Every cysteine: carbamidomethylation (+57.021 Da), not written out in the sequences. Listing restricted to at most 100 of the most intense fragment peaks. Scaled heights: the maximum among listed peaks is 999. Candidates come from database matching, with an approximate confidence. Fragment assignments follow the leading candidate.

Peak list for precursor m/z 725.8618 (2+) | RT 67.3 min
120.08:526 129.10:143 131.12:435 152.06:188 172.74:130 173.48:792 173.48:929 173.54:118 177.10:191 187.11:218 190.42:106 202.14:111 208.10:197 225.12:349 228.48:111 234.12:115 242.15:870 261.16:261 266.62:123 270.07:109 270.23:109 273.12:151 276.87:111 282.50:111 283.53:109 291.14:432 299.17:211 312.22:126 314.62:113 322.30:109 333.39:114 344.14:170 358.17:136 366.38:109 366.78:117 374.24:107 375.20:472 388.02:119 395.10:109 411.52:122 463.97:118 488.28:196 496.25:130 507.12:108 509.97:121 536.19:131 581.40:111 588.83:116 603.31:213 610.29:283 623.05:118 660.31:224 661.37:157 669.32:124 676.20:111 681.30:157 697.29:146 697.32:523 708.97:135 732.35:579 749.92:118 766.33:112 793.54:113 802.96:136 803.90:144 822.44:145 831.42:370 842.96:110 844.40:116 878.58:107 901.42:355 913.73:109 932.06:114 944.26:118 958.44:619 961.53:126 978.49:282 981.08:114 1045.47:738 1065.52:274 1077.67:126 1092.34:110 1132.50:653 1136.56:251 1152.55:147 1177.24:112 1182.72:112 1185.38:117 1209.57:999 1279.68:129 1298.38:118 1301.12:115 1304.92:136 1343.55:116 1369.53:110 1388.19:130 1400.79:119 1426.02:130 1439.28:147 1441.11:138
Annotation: 261.16 -> y2, 375.20 -> y3, 488.28 -> y4, 603.31 -> y5, 732.35 -> y6, 831.42 -> y7, 978.49 -> y8, 1065.52 -> y9, 1152.55 -> y10, 1209.57 -> y11, 669.32 -> y12^2, 242.15 -> b2, 299.17 -> b3, 129.10 -> y1-18, 358.17 -> y3-17, 660.31 -> y12-18^2, 225.12 -> b2-17, 273.12 -> int. QGS, 344.14 -> int. VED, 120.08 -> imm F
Hits:
#1 LQGSSFVEDINNK [99%]
Mods: none | Theoretical neutral mass: 1449.7100 Da | Mass error: -0.6 ppm | Explained intensity: 31% | Backbone bonds with an ion: 11 of 12 | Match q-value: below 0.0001 | From protein: Uncharacterized protein (CHLRE_06g264550v5, A8HWY6) | Protein positions: 149-161 | Species: Chlamydomonas reinhardtii

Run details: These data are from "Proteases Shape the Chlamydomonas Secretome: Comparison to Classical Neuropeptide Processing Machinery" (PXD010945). Sample from Chlamydomonas reinhardtii. Sample details: material: soluble secretome of mating gametes; extract: SDS-PAGE gel slice, tryptic digest. For digestion, trypsin was used. The fragmentation method was HCD, and the measurements were made on Orbitrap Fusion.